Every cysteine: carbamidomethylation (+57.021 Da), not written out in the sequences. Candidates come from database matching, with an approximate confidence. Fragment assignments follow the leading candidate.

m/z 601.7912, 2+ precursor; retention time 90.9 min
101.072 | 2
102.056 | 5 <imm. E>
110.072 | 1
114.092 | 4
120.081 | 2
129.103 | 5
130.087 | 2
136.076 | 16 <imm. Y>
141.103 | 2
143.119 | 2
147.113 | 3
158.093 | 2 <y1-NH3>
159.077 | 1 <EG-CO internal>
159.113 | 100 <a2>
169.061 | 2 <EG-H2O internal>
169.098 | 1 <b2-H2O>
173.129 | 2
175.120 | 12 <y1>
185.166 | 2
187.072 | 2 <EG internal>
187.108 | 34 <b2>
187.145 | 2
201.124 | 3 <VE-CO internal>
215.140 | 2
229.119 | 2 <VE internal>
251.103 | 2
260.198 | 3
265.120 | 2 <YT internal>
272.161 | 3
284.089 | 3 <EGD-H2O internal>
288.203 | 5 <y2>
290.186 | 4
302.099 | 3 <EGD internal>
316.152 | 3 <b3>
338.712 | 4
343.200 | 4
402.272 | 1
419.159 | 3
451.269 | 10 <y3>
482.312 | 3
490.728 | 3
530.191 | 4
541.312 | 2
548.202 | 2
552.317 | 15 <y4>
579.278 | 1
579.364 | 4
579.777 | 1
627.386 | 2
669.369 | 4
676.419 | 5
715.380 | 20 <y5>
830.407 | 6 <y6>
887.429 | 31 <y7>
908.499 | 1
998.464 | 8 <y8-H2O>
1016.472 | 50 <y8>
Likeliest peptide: SVEGDYTYLR - confident
PTMs: none | Molecular formula: C53H79N13O19 | Monoisotopic mass: 1201.5615 Da | Error: +5.3 ppm | Explained intensity: 80% | From protein: FACT complex subunit SPT16 (SUPT16H, Q9Y5B9) | Residues: 560-569 | Taxon: Homo sapiens | Residues the ladder does not order: S1-V2

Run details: Origin (species): Homo sapiens. Experimental condition: material: colorectal tissue, microdissected cells (FFPE); clinical group: adenoma. Fragmented by HCD.